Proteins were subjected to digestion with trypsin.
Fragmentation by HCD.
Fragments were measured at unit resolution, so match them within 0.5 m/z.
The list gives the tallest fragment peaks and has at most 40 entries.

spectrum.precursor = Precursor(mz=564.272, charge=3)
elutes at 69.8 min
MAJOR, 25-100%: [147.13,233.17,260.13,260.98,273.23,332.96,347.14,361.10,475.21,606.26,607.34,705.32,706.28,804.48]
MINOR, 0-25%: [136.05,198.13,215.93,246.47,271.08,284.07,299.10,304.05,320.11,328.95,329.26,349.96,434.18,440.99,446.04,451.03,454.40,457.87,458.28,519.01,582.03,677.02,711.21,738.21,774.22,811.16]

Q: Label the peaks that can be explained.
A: y1 (147.13); y2 (260.13); y3 (361.10); y4 (475.21); y5 (606.26); y6 (705.32); y7 (804.48); b2 (260.98); b6-H2O (738.21); a2 (233.17); immonium Y (136.05); y5 13C (607.34); y6 13C (706.28)

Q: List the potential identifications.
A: FLYC[+57.0215]DGMVVMNTLK
Match probability: 99%

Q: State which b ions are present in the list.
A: b2.

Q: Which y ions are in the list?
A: y1, y2, y3, y4, y5, y6 and y7.